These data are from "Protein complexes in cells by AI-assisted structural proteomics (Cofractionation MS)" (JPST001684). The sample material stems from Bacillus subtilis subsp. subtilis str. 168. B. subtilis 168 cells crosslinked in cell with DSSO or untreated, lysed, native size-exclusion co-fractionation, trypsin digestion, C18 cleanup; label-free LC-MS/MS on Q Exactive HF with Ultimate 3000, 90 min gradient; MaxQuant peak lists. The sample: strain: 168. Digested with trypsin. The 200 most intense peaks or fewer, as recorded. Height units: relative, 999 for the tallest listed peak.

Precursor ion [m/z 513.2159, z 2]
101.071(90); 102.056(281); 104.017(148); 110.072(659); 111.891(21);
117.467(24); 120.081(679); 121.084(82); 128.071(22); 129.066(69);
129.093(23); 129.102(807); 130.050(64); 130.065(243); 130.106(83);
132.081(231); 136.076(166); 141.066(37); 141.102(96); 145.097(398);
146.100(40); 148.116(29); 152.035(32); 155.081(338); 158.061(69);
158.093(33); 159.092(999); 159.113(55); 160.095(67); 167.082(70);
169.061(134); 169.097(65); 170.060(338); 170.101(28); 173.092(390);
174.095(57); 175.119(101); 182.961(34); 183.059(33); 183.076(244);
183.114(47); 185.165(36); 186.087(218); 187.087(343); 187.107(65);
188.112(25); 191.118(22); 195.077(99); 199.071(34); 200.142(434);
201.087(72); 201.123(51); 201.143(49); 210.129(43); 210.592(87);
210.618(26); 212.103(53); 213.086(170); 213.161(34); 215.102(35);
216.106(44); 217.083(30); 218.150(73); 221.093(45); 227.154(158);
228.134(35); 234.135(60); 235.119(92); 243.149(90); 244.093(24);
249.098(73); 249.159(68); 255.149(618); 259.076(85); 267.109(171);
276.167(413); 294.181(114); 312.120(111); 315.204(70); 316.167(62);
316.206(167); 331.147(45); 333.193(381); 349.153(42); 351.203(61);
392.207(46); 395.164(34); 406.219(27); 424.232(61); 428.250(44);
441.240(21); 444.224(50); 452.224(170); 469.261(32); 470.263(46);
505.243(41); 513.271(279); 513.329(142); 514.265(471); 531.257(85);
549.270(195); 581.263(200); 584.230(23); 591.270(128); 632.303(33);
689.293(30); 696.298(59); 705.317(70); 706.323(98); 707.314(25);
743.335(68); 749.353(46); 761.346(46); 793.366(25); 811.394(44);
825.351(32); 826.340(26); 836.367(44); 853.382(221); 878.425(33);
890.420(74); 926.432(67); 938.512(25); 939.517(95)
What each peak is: 333.193 = y2 | 549.270 = y4 | 696.298 = y5 | 825.351 = y6 | 201.087 = b2 | 129.102 = y1-H2O | 316.167 = y2-NH3 | 444.224 = y3-H2O | 531.257 = y4-H2O | 632.303 = y5-CH4SO | 761.346 = y6-CH4SO | 183.076 = b2-H2O | 312.120 = b3-H2O | 102.056 = a1 | 173.092 = a2 | 159.092 = immonium W | 130.106 = y1-H2O M+1 | 160.095 = immonium W M+1 | 174.095 = a2 M+1
Matches: {"EAEM[Oxidation]SEWK": "98%"}
Modifications: oxidation on M4
Mass error: +0.1 ppm
Cleavages seen: 4 of 7
Source protein: CTP synthase (pyrG, P13242)
Location: 271-278
Species: Bacillus subtilis